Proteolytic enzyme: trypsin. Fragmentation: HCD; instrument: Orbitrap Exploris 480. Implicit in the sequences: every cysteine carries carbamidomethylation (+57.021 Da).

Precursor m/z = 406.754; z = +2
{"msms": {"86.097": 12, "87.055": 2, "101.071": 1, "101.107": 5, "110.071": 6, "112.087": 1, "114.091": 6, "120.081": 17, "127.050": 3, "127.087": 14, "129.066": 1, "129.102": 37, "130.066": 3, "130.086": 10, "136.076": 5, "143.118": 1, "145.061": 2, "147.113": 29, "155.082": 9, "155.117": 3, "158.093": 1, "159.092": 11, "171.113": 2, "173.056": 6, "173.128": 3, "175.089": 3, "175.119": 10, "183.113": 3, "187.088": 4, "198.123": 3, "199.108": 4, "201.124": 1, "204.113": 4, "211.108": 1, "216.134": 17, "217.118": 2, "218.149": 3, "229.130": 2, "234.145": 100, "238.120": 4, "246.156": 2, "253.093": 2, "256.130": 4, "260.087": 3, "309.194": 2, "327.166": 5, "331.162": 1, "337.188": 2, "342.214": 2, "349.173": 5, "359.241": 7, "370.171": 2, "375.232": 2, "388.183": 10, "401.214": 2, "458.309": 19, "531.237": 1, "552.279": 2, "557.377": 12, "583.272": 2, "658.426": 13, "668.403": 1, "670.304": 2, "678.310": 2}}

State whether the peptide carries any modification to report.
None.

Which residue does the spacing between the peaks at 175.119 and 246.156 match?
The step is 71.037; alanine (A) has residue mass 71.037 and matches it.

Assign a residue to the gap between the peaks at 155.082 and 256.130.
The spacing of 101.048 matches threonine (T), whose residue mass is 101.048.

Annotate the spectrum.
y1 +R (175.119), y2 +A (246.156), y3 +L (359.241), y4 +V (458.309), y5 +V (557.377), y6 +T (658.426), b2 +GP (155.082), b3 +T (256.130), y1-NH3 (158.093), y2-NH3 (229.130), y3-NH3 (342.214), b3-H2O (238.120), b4-H2O (337.188), a2 (127.087), immonium L/I (86.097), immonium R-NH3 (112.087)

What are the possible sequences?
GPTVVLAR
P(correct): 0.99
Other contenders: none